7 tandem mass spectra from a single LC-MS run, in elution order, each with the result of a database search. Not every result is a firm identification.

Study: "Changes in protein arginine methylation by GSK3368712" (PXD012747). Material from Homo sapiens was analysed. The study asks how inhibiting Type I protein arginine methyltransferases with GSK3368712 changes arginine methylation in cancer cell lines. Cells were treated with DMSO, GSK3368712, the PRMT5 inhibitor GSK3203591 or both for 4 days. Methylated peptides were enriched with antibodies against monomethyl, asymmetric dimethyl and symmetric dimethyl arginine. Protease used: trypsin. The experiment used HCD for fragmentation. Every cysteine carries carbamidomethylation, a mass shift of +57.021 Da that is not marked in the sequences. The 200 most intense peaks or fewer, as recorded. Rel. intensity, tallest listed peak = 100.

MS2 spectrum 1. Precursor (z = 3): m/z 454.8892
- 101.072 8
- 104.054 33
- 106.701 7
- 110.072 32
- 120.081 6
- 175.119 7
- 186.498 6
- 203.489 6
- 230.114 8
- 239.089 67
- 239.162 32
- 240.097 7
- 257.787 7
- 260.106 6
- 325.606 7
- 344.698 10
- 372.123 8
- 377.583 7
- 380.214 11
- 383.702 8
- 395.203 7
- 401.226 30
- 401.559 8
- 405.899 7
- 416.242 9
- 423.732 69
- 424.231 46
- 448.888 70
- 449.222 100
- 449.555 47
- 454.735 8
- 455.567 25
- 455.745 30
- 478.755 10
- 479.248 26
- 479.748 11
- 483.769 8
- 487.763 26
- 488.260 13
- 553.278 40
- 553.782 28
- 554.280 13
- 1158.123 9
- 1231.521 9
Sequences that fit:
1. QEMQSAGSQR[Dimethyl]GR (80%)
2. none of these (20%)
Precursor neutral mass: 1361.646 Da
Fragment ions:
m/z 175.119: y1
m/z 344.698: y6 2+
m/z 380.214: y7 2+
m/z 423.732: y8 2+
m/z 487.763: y9 2+
m/z 553.278: y10 2+
m/z 478.755: y9-H2O 2+
m/z 479.248: y9-NH3 2+
m/z 240.097: b2-H2O
m/z 372.123: b3-NH3
m/z 101.072: a1
m/z 230.114: a2
m/z 448.888: prec-H2O 3+
m/z 449.222: prec-NH3 3+
m/z 260.106: MQ internal
m/z 104.054: imm. M
m/z 424.231: y8 2+ isotope
m/z 449.555: prec-NH3 3+ isotope
m/z 479.748: y9-NH3 2+ isotope
m/z 553.782: y10 2+ isotope
m/z 554.280: y10 2+ 2nd isotope

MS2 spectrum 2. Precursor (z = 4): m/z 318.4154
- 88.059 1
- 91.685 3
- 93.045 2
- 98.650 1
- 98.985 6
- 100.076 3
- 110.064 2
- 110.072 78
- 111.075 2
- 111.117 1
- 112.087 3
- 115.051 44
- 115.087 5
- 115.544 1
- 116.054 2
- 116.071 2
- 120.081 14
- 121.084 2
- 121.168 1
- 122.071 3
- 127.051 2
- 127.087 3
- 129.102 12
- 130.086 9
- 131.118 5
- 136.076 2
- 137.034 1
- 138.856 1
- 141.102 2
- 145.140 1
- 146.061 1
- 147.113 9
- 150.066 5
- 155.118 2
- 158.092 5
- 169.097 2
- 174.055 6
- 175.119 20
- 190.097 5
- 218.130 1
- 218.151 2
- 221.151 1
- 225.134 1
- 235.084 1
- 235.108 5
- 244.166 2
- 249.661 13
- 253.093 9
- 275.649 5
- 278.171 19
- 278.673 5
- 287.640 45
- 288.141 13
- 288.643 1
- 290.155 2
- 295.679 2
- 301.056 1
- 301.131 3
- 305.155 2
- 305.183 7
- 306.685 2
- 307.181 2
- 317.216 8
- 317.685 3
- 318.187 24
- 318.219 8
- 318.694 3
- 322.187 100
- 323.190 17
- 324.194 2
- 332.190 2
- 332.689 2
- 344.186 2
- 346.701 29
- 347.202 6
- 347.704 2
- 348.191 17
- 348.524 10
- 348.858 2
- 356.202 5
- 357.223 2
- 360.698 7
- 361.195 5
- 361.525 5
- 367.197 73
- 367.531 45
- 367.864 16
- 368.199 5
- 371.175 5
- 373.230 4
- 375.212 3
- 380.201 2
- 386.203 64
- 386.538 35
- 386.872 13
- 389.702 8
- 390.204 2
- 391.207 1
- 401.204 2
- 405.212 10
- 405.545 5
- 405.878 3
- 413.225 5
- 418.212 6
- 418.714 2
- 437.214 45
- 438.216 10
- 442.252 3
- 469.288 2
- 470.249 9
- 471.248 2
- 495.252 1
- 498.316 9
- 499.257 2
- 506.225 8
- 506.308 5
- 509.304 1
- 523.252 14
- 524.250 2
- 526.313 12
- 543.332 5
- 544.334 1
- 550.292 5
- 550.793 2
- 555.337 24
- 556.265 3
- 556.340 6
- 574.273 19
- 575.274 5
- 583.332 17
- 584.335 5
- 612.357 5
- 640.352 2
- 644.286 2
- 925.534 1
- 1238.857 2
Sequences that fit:
1. GGGGGR[Dimethyl]GGLHDFR (85%)
2. none of these (15%)
Modifications: dimethylation on R6
Chemical formula: C53H83N21O16
Precursor error: -0.1 ppm
Precursor neutral mass: 1269.632 Da
Fragment ions:
m/z 175.119: y1
m/z 322.187: y2
m/z 437.214: y3
m/z 574.273: y4
m/z 287.640: y4 2+
m/z 344.186: y5 2+
m/z 401.204: y7 2+
m/z 348.191: y9 3+
m/z 550.292: y10 2+
m/z 367.197: y10 3+
m/z 275.649: y10 4+
m/z 386.203: y11 3+
m/z 405.212: y12 3+
m/z 115.051: b2
m/z 470.249: b6
m/z 158.092: y1-NH3
m/z 556.265: y4-H2O
m/z 442.252: a6
m/z 253.093: HD internal
m/z 356.202: GGGR[Dimethyl] internal
m/z 110.072: imm. H
m/z 112.087: imm. R-NH3
m/z 120.081: imm. F
m/z 111.075: imm. H isotope
m/z 116.054: b2 isotope
m/z 121.084: imm. F isotope
m/z 288.141: y4 2+ isotope
m/z 288.643: y4 2+ 2nd isotope
m/z 323.190: y2 isotope
m/z 324.194: y2 2nd isotope
m/z 348.524: y9 3+ isotope
m/z 348.858: y9 3+ 2nd isotope
m/z 367.531: y10 3+ isotope
m/z 367.864: y10 3+ 2nd isotope
m/z 368.199: y10 3+ 3rd isotope
m/z 386.538: y11 3+ isotope
m/z 386.872: y11 3+ 2nd isotope
m/z 405.545: y12 3+ isotope
m/z 405.878: y12 3+ 2nd isotope
m/z 438.216: y3 isotope
m/z 471.248: b6 isotope
m/z 550.793: y10 2+ isotope
m/z 575.274: y4 isotope

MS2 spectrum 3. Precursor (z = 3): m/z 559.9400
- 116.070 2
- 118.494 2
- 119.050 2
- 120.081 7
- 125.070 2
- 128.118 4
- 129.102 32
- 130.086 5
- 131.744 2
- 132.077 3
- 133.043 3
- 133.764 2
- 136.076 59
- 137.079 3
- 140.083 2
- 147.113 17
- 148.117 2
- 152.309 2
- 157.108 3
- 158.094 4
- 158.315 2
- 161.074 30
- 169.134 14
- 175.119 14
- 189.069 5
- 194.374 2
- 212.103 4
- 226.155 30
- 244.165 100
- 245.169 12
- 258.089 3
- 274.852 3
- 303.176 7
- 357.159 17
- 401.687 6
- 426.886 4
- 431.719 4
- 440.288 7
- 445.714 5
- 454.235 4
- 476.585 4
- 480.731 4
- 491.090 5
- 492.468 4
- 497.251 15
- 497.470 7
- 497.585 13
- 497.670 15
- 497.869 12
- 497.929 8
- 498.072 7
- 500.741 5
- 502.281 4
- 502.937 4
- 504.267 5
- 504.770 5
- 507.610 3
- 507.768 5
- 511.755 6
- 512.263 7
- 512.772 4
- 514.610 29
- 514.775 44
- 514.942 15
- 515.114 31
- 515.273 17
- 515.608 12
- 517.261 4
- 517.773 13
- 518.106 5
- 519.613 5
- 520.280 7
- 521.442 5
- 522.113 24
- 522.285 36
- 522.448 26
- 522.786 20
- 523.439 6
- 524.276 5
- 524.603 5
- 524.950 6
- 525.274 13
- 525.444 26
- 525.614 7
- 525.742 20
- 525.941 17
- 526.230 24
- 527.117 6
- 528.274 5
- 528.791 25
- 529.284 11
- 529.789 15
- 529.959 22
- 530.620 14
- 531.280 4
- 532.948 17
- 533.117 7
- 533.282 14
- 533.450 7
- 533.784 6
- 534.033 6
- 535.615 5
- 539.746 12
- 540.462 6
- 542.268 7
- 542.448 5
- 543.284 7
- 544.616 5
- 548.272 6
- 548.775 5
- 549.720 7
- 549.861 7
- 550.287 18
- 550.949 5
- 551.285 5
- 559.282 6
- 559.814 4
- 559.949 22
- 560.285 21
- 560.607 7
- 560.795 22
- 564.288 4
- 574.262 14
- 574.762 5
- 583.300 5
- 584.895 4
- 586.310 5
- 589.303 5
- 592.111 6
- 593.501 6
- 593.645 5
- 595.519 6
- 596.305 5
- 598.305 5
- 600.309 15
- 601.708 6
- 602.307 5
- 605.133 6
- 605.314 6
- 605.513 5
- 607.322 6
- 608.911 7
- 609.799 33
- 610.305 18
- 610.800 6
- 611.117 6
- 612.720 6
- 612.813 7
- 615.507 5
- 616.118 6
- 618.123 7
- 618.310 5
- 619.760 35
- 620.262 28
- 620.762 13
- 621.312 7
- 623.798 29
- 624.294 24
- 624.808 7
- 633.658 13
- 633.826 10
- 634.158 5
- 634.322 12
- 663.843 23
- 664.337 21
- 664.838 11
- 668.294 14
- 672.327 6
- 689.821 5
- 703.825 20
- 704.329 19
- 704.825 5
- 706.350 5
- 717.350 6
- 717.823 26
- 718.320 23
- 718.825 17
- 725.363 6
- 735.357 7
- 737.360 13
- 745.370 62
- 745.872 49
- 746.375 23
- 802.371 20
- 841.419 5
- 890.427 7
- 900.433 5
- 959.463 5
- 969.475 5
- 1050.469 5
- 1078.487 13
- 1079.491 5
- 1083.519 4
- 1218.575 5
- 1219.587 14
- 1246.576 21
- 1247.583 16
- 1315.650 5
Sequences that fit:
1. GMYNQR[Dimethyl]YHCPVPK (85%)
2. none of these (15%)
Modifications: dimethylation on R6
Chemical formula: C74H112N22O19S2
Precursor error: +3.9 ppm
Precursor neutral mass: 1676.798 Da
Fragment ions:
m/z 147.113: y1
m/z 244.165: y2
m/z 440.288: y4
m/z 600.309: y5
m/z 900.433: y7
m/z 663.843: y10 2+
m/z 745.370: y11 2+
m/z 497.251: y11 3+
m/z 189.069: b2
m/z 1078.487: b8
m/z 539.746: b8 2+
m/z 619.760: b9 2+
m/z 668.294: b10 2+
m/z 717.823: b11 2+
m/z 129.102: y1-H2O
m/z 130.086: y1-NH3
m/z 226.155: y2-H2O
m/z 583.300: y5-NH3
m/z 598.305: y9-NH3 2+
m/z 802.371: y12-NH3 2+
m/z 161.074: a2
m/z 357.159: CPV internal
m/z 133.043: imm. C(cam)
m/z 136.076: imm. Y
m/z 137.079: imm. Y isotope
m/z 148.117: y1 isotope
m/z 245.169: y2 isotope
m/z 497.585: y11 3+ isotope
m/z 620.262: b9 2+ isotope
m/z 620.762: b9 2+ 2nd isotope
m/z 718.320: b11 2+ isotope
m/z 718.825: b11 2+ 2nd isotope
m/z 745.872: y11 2+ isotope
m/z 746.375: y11 2+ 2nd isotope
m/z 1079.491: b8 isotope

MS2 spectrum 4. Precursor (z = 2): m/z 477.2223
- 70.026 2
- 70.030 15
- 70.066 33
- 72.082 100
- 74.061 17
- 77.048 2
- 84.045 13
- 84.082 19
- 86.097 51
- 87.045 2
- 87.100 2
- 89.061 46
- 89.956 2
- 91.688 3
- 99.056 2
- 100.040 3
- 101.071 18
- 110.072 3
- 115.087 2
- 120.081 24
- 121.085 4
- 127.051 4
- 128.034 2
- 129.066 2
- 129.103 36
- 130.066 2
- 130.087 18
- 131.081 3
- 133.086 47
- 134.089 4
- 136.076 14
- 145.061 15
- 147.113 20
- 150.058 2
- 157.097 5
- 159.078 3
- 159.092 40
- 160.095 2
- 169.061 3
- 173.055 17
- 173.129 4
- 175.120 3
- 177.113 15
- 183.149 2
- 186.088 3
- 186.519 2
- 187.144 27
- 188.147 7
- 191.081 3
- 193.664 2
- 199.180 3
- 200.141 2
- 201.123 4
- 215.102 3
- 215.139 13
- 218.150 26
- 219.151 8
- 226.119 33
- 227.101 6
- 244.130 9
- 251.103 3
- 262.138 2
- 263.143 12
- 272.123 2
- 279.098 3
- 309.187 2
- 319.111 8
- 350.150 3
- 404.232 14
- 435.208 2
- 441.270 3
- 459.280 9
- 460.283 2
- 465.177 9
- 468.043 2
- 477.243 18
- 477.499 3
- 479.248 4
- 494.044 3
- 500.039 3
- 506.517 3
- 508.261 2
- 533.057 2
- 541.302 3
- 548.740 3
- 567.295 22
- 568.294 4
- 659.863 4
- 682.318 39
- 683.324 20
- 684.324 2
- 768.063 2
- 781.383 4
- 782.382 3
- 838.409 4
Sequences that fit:
1. DGVDYWAK (99%)
Modifications: none
Chemical formula: C44H60N10O14
Precursor error: +1.0 ppm
Precursor neutral mass: 952.430 Da
Fragment ions:
m/z 147.113: y1
m/z 218.150: y2
m/z 404.232: y3
m/z 567.295: y4
m/z 682.318: y5
m/z 781.383: y6
m/z 838.409: y7
m/z 173.055: b2
m/z 272.123: b3
m/z 129.103: y1-H2O
m/z 130.087: y1-NH3
m/z 200.141: y2-H2O
m/z 201.123: y2-NH3
m/z 145.061: a2
m/z 244.130: a3
m/z 465.177: DYW internal
m/z 72.082: imm. V
m/z 84.082: imm. K-NH3
m/z 136.076: imm. Y
m/z 159.092: imm. W
m/z 160.095: imm. W isotope
m/z 219.151: y2 isotope
m/z 568.294: y4 isotope
m/z 683.324: y5 isotope
m/z 684.324: y5 2nd isotope
m/z 782.382: y6 isotope

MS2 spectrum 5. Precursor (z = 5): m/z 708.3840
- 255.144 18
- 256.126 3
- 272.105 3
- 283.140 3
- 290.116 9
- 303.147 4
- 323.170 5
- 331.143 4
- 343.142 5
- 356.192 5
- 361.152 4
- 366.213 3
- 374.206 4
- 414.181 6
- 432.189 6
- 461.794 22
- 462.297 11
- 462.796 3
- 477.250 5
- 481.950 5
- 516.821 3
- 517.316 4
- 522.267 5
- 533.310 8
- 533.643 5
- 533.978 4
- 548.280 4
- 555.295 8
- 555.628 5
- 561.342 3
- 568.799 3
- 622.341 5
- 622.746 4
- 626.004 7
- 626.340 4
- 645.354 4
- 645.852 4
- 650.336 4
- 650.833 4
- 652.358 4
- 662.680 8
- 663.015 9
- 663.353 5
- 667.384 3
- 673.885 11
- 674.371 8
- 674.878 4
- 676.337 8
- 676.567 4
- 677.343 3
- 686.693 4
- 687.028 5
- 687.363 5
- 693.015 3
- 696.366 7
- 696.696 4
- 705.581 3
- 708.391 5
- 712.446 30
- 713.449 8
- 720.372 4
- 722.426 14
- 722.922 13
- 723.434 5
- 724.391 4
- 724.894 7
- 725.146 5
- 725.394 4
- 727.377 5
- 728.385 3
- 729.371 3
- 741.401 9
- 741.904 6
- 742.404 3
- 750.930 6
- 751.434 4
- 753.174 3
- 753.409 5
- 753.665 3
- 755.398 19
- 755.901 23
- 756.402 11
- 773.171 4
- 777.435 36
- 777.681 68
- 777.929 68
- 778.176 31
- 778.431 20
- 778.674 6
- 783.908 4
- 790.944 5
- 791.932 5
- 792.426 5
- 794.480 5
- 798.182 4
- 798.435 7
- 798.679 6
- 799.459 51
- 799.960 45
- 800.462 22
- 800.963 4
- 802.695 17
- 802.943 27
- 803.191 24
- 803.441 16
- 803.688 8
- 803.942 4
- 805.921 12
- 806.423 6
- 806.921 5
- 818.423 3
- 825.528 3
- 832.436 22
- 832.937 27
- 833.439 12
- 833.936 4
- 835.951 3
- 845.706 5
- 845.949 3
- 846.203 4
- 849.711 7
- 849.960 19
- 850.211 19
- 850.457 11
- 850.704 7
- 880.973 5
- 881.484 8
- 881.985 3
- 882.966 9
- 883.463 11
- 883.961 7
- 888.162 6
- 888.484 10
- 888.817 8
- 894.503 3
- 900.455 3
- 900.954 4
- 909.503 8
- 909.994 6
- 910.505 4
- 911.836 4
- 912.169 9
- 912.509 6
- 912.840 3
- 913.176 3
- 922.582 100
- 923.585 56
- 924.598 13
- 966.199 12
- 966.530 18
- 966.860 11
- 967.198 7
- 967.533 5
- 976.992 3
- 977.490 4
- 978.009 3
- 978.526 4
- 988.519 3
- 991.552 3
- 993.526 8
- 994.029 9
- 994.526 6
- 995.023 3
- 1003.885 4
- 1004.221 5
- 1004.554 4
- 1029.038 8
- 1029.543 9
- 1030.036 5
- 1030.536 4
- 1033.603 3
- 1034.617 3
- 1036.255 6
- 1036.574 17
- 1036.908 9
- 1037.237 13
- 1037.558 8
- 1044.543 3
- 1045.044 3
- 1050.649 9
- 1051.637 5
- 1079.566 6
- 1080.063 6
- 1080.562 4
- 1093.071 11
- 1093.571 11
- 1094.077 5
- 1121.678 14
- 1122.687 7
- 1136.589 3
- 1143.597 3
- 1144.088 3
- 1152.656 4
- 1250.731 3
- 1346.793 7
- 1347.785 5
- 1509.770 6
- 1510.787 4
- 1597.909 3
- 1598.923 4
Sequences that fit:
1. AAGMTPLYAGQR[Dimethyl]LPQHGYPGPPQAQPLPR[Dimethyl]QGVK (70%)
2. none of these (30%)
Precursor neutral mass: 3536.884 Da
Fragment ions:
m/z 712.446: y6
m/z 825.528: y7
m/z 922.582: y8
m/z 461.794: y8 2+
m/z 1050.649: y9
m/z 1121.678: y10
m/z 561.342: y10 2+
m/z 1346.793: y12
m/z 722.426: y13 2+
m/z 481.950: y13 3+
m/z 750.930: y14 2+
m/z 1597.909: y15
m/z 799.459: y15 2+
m/z 533.310: y15 3+
m/z 909.503: y17 2+
m/z 652.358: y18 3+
m/z 888.162: y24 3+
m/z 911.836: y25 3+
m/z 966.199: y26 3+
m/z 1003.885: y27 3+
m/z 1036.255: y28 3+
m/z 331.143: b4
m/z 432.189: b5
m/z 1033.603: y9-NH3
m/z 517.316: y9-NH3 2+
m/z 790.944: y15-NH3 2+
m/z 414.181: b5-H2O
m/z 783.908: b15-NH3 2+
m/z 303.147: a4
m/z 272.105: GMT-H2O internal
m/z 290.116: GMT internal
m/z 323.170: PPQ internal
m/z 361.152: AGMT internal
m/z 374.206: PLY internal
m/z 522.267: PPQAQ internal
m/z 548.280: PGPPQA internal
m/z 462.297: y8 2+ isotope
m/z 462.796: y8 2+ 2nd isotope
m/z 533.643: y15 3+ isotope
m/z 533.978: y15 3+ 2nd isotope
m/z 713.449: y6 isotope
m/z 722.922: y13 2+ isotope
m/z 751.434: y14 2+ isotope
m/z 799.960: y15 2+ isotope
m/z 800.462: y15 2+ 2nd isotope
m/z 800.963: y15 2+ 3rd isotope
m/z 912.169: y25 3+ isotope
m/z 912.509: y25 3+ 2nd isotope
m/z 912.840: y25 3+ 3rd isotope
m/z 923.585: y8 isotope
m/z 966.530: y26 3+ isotope
m/z 966.860: y26 3+ 2nd isotope
m/z 967.198: y26 3+ 3rd isotope
m/z 1004.221: y27 3+ isotope
m/z 1004.554: y27 3+ 2nd isotope
m/z 1122.687: y10 isotope
m/z 1347.785: y12 isotope
m/z 1598.923: y15 isotope

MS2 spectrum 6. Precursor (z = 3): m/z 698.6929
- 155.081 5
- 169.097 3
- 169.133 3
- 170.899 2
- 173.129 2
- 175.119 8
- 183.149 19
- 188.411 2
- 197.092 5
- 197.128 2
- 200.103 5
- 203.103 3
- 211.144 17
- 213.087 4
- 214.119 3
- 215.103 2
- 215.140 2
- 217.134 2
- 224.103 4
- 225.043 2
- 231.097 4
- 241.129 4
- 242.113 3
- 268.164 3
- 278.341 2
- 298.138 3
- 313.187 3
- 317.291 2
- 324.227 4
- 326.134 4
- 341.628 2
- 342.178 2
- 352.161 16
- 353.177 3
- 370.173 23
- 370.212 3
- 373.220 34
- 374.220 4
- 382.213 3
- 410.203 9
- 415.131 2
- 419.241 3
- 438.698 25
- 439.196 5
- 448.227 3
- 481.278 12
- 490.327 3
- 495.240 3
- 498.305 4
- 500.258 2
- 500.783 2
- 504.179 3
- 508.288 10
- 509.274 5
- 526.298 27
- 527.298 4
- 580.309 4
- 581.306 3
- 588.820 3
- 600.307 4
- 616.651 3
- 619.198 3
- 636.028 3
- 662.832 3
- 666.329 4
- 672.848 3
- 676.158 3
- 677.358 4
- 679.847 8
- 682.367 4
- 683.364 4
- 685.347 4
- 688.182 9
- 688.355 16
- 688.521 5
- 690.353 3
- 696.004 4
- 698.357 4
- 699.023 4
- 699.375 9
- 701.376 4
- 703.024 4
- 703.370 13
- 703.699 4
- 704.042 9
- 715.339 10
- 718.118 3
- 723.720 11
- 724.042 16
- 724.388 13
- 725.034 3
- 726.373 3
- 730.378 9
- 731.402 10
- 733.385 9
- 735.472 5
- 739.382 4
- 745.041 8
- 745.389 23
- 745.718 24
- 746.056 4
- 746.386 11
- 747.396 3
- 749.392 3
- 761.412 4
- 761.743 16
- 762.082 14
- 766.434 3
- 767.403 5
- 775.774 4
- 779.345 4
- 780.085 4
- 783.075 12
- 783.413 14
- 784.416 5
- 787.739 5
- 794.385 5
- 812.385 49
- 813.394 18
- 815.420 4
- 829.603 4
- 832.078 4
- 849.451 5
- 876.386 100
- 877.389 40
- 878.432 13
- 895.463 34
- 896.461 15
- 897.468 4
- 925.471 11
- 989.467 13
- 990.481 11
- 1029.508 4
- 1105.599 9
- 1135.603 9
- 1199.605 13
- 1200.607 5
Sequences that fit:
1. QALGGVPGSQPLLPSGM[Oxidation]DPTR (99%)
Modifications: oxidation on M17
Chemical formula: C89H148N26O30S
Precursor error: -0.3 ppm
Precursor neutral mass: 2093.057 Da
Fragment ions:
m/z 175.119: y1
m/z 373.220: y3
m/z 876.386: y8
m/z 438.698: y8 2+
m/z 989.467: y9
m/z 495.240: y9 2+
m/z 1199.605: y11
m/z 600.307: y11 2+
m/z 200.103: b2
m/z 313.187: b3
m/z 370.212: b4
m/z 526.298: b6
m/z 767.403: b9
m/z 895.463: b10
m/z 1105.599: b12
m/z 715.339: y7-CH4SO
m/z 812.385: y8-CH4SO
m/z 925.471: y9-CH4SO
m/z 1135.603: y11-CH4SO
m/z 353.177: b4-NH3
m/z 410.203: b5-NH3
m/z 508.288: b6-H2O
m/z 509.274: b6-NH3
m/z 749.392: b9-H2O
m/z 878.432: b10-NH3
m/z 498.305: a6
m/z 677.358: prec-CH4SO 3+
m/z 214.119: GGV internal
m/z 224.103: PGS-H2O internal
m/z 242.113: PGS internal
m/z 324.227: PLL internal
m/z 370.173: PGSQ internal
m/z 504.179: PSGM[Oxidation]D internal
m/z 580.309: PGSQPL internal
m/z 374.220: y3 isotope
m/z 439.196: y8 2+ isotope
m/z 527.298: b6 isotope
m/z 813.394: y8-CH4SO isotope
m/z 877.389: y8 isotope
m/z 896.461: b10 isotope
m/z 897.468: b10 2nd isotope
m/z 1200.607: y11 isotope

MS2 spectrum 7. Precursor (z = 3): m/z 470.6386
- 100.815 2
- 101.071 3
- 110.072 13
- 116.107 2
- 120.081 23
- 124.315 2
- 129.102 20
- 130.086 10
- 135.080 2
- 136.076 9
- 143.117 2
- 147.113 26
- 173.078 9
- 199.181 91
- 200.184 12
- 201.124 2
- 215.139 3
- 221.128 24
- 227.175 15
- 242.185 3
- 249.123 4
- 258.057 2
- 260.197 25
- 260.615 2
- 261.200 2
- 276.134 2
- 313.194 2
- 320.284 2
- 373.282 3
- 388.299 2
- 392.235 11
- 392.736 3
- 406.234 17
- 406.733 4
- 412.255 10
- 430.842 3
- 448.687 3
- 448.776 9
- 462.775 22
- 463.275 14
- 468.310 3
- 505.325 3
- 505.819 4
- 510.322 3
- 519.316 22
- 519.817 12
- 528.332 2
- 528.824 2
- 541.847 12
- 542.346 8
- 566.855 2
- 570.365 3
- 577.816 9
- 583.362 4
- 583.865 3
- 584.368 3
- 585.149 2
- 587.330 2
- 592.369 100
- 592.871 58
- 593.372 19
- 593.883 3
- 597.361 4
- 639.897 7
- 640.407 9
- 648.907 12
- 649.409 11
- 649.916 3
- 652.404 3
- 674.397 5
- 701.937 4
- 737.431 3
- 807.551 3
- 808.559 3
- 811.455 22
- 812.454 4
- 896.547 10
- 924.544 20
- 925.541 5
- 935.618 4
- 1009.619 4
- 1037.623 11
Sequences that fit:
1. LITFQLR[Dimethyl]HILK (85%)
2. none of these (15%)
Modifications: dimethylation on R7
Chemical formula: C68H116N18O14
Precursor error: +1.5 ppm
Precursor neutral mass: 1408.894 Da
Fragment ions:
m/z 147.113: y1
m/z 260.197: y2
m/z 373.282: y3
m/z 807.551: y6
m/z 935.618: y7
m/z 468.310: y7 2+
m/z 541.847: y8 2+
m/z 592.369: y9 2+
m/z 648.907: y10 2+
m/z 227.175: b2
m/z 1037.623: b8
m/z 519.316: b8 2+
m/z 129.102: y1-H2O
m/z 130.086: y1-NH3
m/z 242.185: y2-H2O
m/z 583.362: y9-H2O 2+
m/z 639.897: y10-H2O 2+
m/z 640.407: y10-NH3 2+
m/z 566.855: b9-H2O 2+
m/z 199.181: a2
m/z 215.139: IT internal
m/z 221.128: TF-CO internal
m/z 249.123: TF internal
m/z 276.134: FQ internal
m/z 101.071: imm. Q
m/z 110.072: imm. H
m/z 120.081: imm. F
m/z 200.184: a2 isotope
m/z 261.200: y2 isotope
m/z 519.817: b8 2+ isotope
m/z 542.346: y8 2+ isotope
m/z 583.865: y9-H2O 2+ isotope
m/z 584.368: y9-H2O 2+ 2nd isotope
m/z 592.871: y9 2+ isotope
m/z 593.372: y9 2+ 2nd isotope
m/z 649.409: y10 2+ isotope
m/z 649.916: y10 2+ 2nd isotope
m/z 808.559: y6 isotope